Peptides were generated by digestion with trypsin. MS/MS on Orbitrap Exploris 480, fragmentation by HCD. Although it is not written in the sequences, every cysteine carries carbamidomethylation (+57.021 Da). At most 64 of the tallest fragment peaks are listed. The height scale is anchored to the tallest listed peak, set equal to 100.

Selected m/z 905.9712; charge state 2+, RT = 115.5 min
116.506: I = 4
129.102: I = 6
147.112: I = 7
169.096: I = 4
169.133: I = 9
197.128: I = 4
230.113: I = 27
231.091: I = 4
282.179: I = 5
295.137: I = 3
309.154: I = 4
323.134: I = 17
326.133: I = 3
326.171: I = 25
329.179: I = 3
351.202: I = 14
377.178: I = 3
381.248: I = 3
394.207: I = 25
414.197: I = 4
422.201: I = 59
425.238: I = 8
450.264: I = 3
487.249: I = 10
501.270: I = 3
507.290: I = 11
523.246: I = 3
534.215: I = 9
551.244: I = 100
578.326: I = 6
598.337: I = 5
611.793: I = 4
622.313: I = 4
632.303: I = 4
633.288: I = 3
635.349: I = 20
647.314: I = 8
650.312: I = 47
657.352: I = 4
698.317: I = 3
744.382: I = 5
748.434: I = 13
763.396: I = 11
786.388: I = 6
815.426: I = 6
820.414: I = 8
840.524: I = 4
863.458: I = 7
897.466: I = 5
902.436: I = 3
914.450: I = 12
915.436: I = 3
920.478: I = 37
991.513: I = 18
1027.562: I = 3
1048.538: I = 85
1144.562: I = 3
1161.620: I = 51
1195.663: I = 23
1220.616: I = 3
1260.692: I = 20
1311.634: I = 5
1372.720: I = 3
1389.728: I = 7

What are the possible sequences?
(pyro)-QNPVEVIGAGDIGAGVGFK
Assignment confidence: 0.99

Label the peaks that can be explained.
129.102	y1-H2O+
147.112	y1+
169.133	int. PV-CO
197.128	int. PV
295.137	a3+
323.134	b3+
326.171	int. PVE
351.202	y3+
394.207	a4+
422.201	b4+
425.238	int. PVEV
507.290	y5+
523.246	a5+
534.215	b5-NH3+
551.244	b5+
578.326	y6+
622.313	a6+
632.303	b6-H2O+
633.288	b6-NH3+
635.349	y7+
650.312	b6+
748.434	y8+
763.396	b7+
820.414	b8+
863.458	y9+
920.478	y10+
991.513	y11+
1048.538	y12+
1161.620	y13+
1260.692	y14+
1389.728	y15+
Looks chimeric with: NGIEVQCLPGATALVPALVASGLPNEK (3+, m/z 906.83): b4+ 414.197, y4+ 487.249, y6+ 657.352, y7+ 744.382, y8+ 815.426, y12+ 1195.663, b13+ 1311.634